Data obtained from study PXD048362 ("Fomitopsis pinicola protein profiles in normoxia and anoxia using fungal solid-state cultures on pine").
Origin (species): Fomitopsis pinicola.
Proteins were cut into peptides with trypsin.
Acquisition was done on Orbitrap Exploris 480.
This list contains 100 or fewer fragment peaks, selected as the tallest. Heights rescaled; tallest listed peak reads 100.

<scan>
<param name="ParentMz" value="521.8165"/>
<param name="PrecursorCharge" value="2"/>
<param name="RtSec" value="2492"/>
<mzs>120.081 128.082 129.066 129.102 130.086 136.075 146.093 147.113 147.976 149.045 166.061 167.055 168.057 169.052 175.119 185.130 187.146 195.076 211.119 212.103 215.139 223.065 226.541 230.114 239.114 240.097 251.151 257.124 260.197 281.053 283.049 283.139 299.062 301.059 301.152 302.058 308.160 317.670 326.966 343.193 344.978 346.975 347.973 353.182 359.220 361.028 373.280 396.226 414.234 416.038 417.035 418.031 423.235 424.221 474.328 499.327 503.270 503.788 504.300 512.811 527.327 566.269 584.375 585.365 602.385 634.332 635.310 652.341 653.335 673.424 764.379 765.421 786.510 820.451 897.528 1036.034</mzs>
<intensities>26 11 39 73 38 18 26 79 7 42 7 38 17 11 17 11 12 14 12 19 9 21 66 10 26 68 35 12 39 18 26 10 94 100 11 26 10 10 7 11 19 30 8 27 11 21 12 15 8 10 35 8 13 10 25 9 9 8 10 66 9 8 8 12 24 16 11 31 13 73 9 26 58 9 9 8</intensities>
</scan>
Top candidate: QQLAQTLLK (very strong, 99%)
Molecular formula: C46H83N13O14
Theoretical neutral mass: 1041.6182 Da
Precursor error: +0.2 ppm
From protein: Fe2OG dioxygenase domain-containing protein (FOMPIDRAFT_1111223, S8FWI8)
Location: 41-49
Measured neutral mass: 1041.618 Da
Stretches of unproven order: none
Fragment assignments: 129.102: y1-18 | 130.086: y1-17 | 147.113: y1 | 239.114: b2-18 | 240.097: b2-17 | 257.124: b2 | 260.197: y2 | 283.139: int. AQT-18 | 301.152: int. AQT | 353.182: b3-17 | 373.280: y3 | 414.234: int. LAQT | 423.235: b4-18 | 424.221: b4-17 | 474.328: y4 | 512.811: prec-18(2+) | 584.375: y5-18 | 585.365: y5-17 | 602.385: y5 | 652.341: b6-18 | 673.424: y6 | 765.421: b7-18 | 786.510: y7